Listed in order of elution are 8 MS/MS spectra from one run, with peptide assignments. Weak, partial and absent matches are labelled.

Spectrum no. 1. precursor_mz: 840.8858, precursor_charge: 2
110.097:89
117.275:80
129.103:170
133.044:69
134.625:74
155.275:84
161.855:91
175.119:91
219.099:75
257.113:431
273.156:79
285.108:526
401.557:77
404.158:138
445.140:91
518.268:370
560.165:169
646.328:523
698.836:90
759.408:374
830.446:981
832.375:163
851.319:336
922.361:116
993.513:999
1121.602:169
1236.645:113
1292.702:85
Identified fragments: y1 +R at 175.119 | y4 +SQQ at 518.268 | y5 +Q at 646.328 | y6 +L at 759.408 | y7 +A at 830.446 | y8 +Y at 993.513 | y9 +K at 1121.602 | y10 +D at 1236.645 | y11(2+) +C(+57.02) at 698.836 | b2 +(+26.02)-EE at 285.108 | b3 +C(+57.02) at 445.140 | b4 +D at 560.165 | b6 +KY at 851.319 | b7 +A at 922.361 | a2 at 257.113 | precursor-17(2+) at 832.375 | int(C(+57.02)DK) at 404.158 | immonium C(cam) at 133.044
Best hit: (+26.02)-EEC(+57.02)DKYALQSQQR
Confidence in the match: 0.90
Calculated monoisotopic mass: 1679.7573 Da
Precursor mass error: -0.2 ppm
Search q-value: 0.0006
Neutral mass: 1679.757 Da

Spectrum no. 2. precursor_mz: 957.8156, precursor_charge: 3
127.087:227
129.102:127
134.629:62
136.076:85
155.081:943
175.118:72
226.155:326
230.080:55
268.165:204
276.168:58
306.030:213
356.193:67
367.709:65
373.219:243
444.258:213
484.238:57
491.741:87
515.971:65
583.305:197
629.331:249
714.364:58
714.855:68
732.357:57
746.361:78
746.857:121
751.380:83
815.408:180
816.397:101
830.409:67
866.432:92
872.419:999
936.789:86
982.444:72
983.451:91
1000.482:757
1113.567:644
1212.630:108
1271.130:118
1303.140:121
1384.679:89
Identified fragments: y1 +R at 175.118 | y2 +T at 276.168 | y3 +P at 373.219 | y4 +A at 444.258 | y6 +GQ at 629.331 | y8 +GE at 815.408 | y9 +G at 872.419 | y10 +Q at 1000.482 | y11 +L at 1113.567 | y12 +V at 1212.630 | b2 +(+26.02)-AG at 155.081 | b3 +I at 268.165 | b15(2+) at 830.409 | y3-17 at 356.193 | y10-17 at 983.451 | y10-18(2+) at 491.741 | a2 at 127.087 | int(PK) at 226.155 | int(PKEE) at 484.238 | int(PKEEV) at 583.305 | immonium Y at 136.076
Best hit: (+26.02)-AGIPKEEVKEAYM(+15.99)GNVLQGGEGQAPTR
Confidence in the match: 0.40
Neutral mass: 2870.425 Da

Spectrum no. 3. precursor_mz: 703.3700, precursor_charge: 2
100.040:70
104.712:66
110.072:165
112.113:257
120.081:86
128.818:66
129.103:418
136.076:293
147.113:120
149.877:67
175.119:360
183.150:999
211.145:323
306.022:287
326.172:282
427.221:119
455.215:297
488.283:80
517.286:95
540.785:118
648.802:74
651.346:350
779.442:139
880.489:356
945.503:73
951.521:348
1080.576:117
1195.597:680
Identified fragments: y1 +R at 175.119 | y4 +ALE at 488.283 | y5 +Y at 651.346 | y6 +K at 779.442 | y7 +T at 880.489 | y8 +A at 951.521 | y9 +E at 1080.576 | y9(2+) at 540.785 | y10 +D at 1195.597 | b2 +(+26.02)-AL at 211.145 | b3 +D at 326.172 | b4 +E at 455.215 | a2 at 183.150 | a4 at 427.221 | immonium Y at 136.076
Best hit: (+26.02)-ALDEATKYALER
Confidence in the match: 0.85
Calculated monoisotopic mass: 1404.7249 Da
Precursor mass error: +0.4 ppm
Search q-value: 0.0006
Neutral mass: 1404.725 Da

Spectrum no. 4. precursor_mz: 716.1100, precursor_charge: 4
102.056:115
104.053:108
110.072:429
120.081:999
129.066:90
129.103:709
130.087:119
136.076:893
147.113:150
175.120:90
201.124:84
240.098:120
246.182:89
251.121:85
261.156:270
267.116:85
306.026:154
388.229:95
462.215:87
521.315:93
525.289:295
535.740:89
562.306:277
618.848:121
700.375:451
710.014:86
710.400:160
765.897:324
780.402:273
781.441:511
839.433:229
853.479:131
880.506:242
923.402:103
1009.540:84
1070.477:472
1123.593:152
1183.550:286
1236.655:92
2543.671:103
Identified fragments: y1 +R at 175.120 | y4 +GVG at 388.229 | y5 +H at 525.289 | y7 +GK at 710.400 | y8 +A at 781.441 | y8(3+) at 261.156 | y9 +V at 880.506 | y10 +E at 1009.540 | y11 +N at 1123.593 | y11(2+) at 562.306 | y12(2+) +L at 618.848 | y13(2+) +Y at 700.375 | y14(2+) +M at 765.897 | y15(2+) +F at 839.433 | b10 at 1070.477 | b10(2+) at 535.740 | b11 +L at 1183.550 | b9-18(2+) at 462.215 | int(AG) at 129.066 | int(SL) at 201.124 | immonium E at 102.056 | immonium M at 104.053 | immonium H at 110.072 | immonium F at 120.081 | immonium Y at 136.076
Best hit: DGTTHQTSLELFMYLNEVAGKHGVGR as its M+1 isotope
Confidence in the match: 0.99
Calculated monoisotopic mass: 2859.3974 Da
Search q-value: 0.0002
Neutral mass: 2860.411 Da (M+1 peak)

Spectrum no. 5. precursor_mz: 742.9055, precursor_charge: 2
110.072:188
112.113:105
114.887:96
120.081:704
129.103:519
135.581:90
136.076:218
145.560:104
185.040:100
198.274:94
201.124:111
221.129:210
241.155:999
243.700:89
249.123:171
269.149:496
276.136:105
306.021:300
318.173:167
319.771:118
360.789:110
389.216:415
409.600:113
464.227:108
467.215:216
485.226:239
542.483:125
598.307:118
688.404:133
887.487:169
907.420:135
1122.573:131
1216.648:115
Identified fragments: y3 +NGK at 318.173 | y4 +A at 389.216 | y7 +SIV at 688.404 | y9 +AQ at 887.487 | y12 +SEI at 1216.648 | b2 +(+26.02)-EL at 269.149 | b4 +SE at 485.226 | b5 +I at 598.307 | y1-18 at 129.103 | b4-18 at 467.215 | a2 at 241.155 | int(LS) at 201.124
Best hit: (+26.02)-ELSEIAQSIVANGK
Confidence in the match: 0.40
Neutral mass: 1483.796 Da

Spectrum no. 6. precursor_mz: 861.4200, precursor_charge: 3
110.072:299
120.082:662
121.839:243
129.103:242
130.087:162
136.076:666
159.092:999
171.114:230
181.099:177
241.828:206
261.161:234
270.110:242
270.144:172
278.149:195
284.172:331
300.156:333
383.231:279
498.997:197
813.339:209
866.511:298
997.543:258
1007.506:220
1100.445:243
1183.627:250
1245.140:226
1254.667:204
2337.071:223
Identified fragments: y2 +HK at 284.172 | y8 at 866.511 | y9 +M at 997.543 | y10 +W at 1183.627 | y11 +A at 1254.667 | b2 +LG at 171.114 | b13 at 1100.445 | y1-18 at 129.103 | y1-17 at 130.087 | b10-18 at 813.339 | int(PGD) at 270.110 | immonium H at 110.072 | immonium W at 159.092
Best hit: LGTSDGGEGGPGDVQAWMEAAVVIHK as its M+1 isotope
Confidence in the match: 0.90
Calculated monoisotopic mass: 2580.2279 Da
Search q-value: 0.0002
Neutral mass: 2581.238 Da (M+1 peak)

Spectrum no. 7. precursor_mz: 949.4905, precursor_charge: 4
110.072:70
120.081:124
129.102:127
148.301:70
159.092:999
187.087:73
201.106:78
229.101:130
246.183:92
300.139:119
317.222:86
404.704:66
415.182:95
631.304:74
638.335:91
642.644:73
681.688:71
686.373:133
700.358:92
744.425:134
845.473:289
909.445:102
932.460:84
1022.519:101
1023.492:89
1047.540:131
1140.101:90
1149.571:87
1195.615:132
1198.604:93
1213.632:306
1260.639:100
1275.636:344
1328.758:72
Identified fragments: y2 +VK at 246.183 | y3 +A at 317.222 | y7 at 744.425 | y8 +T at 845.473 | y10 +AM at 1047.540 | y12 +PM at 1275.636 | y12(2+) at 638.335 | y22(2+) at 1198.604 | b4 at 415.182 | b11 at 1213.632 | b12(2+) +W at 700.358 | b20(2+) at 1140.101 | b22(2+) +QL at 1260.639 | y1-18 at 129.102 | y17-17(2+) at 932.460 | b11-18 at 1195.615 | int(PM-28) at 201.106 | int(PM) at 229.101 | int(PMA) at 300.139 | immonium H at 110.072 | immonium W at 159.092
Best hit: (+42.01)-LGSDIKLEDSLWVSLTDQHVQLPMAMTAENLAVK
Confidence in the match: 0.35
Neutral mass: 3793.933 Da

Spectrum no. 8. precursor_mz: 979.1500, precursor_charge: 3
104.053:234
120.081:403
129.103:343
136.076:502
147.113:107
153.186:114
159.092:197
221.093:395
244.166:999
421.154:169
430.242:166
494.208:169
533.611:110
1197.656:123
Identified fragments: y1 +K at 147.113 | y2 +P at 244.166 | y3 +W at 430.242 | y11 at 1197.656 | b2 +YG at 221.093 | y1-18 at 129.103 | b4-18 at 421.154 | immonium M at 104.053 | immonium F at 120.081 | immonium Y at 136.076 | immonium W at 159.092
Best hit: YGMSMYVLGMAEEFKGEIAVNALWPK as its M+1 isotope
Confidence in the match: 0.60
Neutral mass: 2934.428 Da (M+1 peak)

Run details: The sample was taken from Homo sapiens. Sample conditions: run type: fraction series; material: kidney cortex biopsy, pooled; fraction: gel slice 15. The peptides result from digestion with trypsin. Mass spectrometer used: Q Exactive HF.